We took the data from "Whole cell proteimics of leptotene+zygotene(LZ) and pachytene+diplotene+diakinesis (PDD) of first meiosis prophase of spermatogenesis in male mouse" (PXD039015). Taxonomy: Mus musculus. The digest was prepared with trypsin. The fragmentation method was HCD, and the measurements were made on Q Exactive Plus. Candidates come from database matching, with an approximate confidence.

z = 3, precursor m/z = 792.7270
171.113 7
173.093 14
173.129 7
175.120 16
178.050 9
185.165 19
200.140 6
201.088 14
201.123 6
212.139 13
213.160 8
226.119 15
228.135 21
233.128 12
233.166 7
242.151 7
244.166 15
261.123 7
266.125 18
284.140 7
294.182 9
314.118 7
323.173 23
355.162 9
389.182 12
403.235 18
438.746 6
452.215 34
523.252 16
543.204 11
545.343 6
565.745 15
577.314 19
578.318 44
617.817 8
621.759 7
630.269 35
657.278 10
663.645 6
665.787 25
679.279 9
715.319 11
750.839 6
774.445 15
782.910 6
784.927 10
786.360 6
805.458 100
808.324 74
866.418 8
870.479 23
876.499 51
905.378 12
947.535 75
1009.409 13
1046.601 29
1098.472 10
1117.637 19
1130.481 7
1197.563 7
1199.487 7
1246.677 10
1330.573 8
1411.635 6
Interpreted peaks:
mz,ion
175.120,y1+
545.343,y5+
805.458,y7+
403.235,y7++
876.499,y8+
438.746,y8++
947.535,y9+
1046.601,y10+
1117.637,y11+
1246.677,y12+
784.927,y15++
266.125,b2+
679.279,b6+
808.324,b7+
905.378,b8+
1130.481,b10+
565.745,b10++
630.269,b11++
1330.573,b12+
665.787,b12++
715.319,b13++
750.839,b14++
786.360,b15++
621.759,b11-NH3++
657.278,b12-NH3++
1411.635,b13-H2O+
171.113,internal-AV
173.093,internal-EA-CO
185.165,internal-VL-CO
201.088,internal-EA
213.160,internal-VL
226.119,internal-QP
233.128,internal-PY-CO
242.151,internal-AVA
261.123,internal-PY
323.173,internal-PPQ
355.162,internal-PQE
452.215,internal-EPPQ
523.252,internal-PPQEA
543.204,internal-PNSDE
Peptide candidates:
1. HQPNSDEPPQEAVAAPYSVLAR: firm, 99%
Mods: none | Formula: C103H158N30O35 | Monoisotopic mass: 2375.1506 Da | Matched intensity: 73% | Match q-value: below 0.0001 | Protein's organism: Mus musculus | Measured neutral mass: 2375.159 Da | Residues whose order the peaks leave open: H1-Q2, P3-D6, P9-Q10, P16-Y17, S18-A21